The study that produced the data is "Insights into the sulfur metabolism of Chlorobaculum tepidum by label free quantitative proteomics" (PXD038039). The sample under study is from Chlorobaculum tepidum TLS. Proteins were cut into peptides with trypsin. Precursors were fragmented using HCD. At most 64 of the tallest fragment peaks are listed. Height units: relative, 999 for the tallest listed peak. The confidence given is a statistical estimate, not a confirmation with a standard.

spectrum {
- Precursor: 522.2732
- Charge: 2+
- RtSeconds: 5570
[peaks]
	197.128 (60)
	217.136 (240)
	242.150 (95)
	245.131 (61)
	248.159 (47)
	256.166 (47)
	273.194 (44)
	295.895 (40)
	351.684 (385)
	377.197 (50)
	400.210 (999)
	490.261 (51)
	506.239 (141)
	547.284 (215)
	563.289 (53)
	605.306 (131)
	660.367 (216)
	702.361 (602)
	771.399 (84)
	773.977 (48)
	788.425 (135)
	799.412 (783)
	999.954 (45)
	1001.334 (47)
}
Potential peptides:
* IMPPVEAMR [high]
PTMs: none
Molecular formula: C45H78N12O12S2
Calculated monoisotopic mass: 1042.5304 Da
Precursor error: +1.4 ppm
Intensity explained: 75%
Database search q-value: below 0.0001
Source protein: Isocitrate dehydrogenase [NADP] (icd, Q8KFH5)
Residues: 519-527
Protein's organism: Chlorobaculum tepidum
Precursor neutral mass: 1042.532 Da
Identified fragments: internal PV (197.128) | a2 (217.136) | b2 (245.131) | y6^2 (351.684) | y3 (377.197) | y7^2 (400.210) | y4 (506.239) | y5 (605.306) | y6 (702.361) | y7 (799.412)